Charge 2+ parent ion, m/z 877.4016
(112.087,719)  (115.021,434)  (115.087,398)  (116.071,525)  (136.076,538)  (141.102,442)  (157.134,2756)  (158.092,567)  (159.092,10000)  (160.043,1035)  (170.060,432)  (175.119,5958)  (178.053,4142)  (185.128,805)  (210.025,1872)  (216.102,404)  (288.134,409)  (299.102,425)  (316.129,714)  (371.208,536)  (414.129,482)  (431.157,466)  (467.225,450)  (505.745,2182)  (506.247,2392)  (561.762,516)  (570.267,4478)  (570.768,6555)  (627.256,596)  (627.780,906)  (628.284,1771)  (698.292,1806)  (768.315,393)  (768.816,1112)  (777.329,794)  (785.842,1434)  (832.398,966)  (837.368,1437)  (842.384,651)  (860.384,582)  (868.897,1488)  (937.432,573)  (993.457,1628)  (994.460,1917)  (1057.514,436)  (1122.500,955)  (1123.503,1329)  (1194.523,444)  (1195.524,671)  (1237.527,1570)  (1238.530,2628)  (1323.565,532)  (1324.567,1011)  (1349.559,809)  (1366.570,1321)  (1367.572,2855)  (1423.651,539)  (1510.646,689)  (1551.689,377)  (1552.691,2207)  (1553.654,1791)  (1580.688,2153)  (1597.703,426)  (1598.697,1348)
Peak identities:
m/z 159.092: imm(W)
m/z 175.119: y1
m/z 570.267: y9++
m/z 157.134: a2
m/z 506.247: y8++ M+1
m/z 505.745: y8++
m/z 994.460: y8-NH3 M+1
m/z 698.292: y5
m/z 993.457: y8-NH3
m/z 1237.527: y10-NH3
m/z 837.368: y6-NH3
m/z 1123.503: y9-NH3 M+1
m/z 1366.570: y11-NH3
m/z 1122.500: y9-NH3
m/z 627.780: y10++
m/z 185.128: b2
m/z 112.087: imm(R-NH3)
m/z 316.129: int(WE)
m/z 627.256: y4
m/z 158.092: y1-NH3
m/z 136.076: imm(Y)
m/z 371.208: b3
m/z 431.157: int(WED)
m/z 467.225: y3
m/z 288.134: int(WE-CO)
Putative peptide: ALWEDEGVRAC[Carbamidomethyl]YER
Estimated probability: 99%
Chemical formula: C75H112N22O25S | Monoisotopic mass: 1752.7890 Da | Error: -0.2 ppm | Explained intensity: 50% | Backbone bonds with an ion: 9 of 13 | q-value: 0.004 | Source protein: Guanine nucleotide-binding protein G(s) subunit alpha isoforms XLas (Gnas, Q6R0H7) | Taxon: Mus musculus | Precursor neutral mass: 1752.789 Da

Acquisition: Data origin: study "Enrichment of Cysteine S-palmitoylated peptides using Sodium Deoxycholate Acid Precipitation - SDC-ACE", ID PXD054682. Species listed for the study: Acyrthosiphon pisum and Mus musculus. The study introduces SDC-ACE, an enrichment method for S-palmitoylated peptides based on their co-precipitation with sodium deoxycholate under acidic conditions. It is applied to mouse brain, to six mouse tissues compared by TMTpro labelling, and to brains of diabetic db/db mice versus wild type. Recorded for this sample: material: tissue membrane protein fraction (pooled TMT mix of six tissues); tmt channels: kidney, heart, brain, liver, brown adipose tissue, white adipose tissue (2 replicates each), tissue mixture; extract: SDC-ACE enriched de-palmitoylated peptides; method: TMTpro labelling, high pH RP fractionation, Orbitrap Exploris 480, HCD; fraction: high pH fraction 05. The enzyme used for digestion was trypsin. Frag. method: HCD.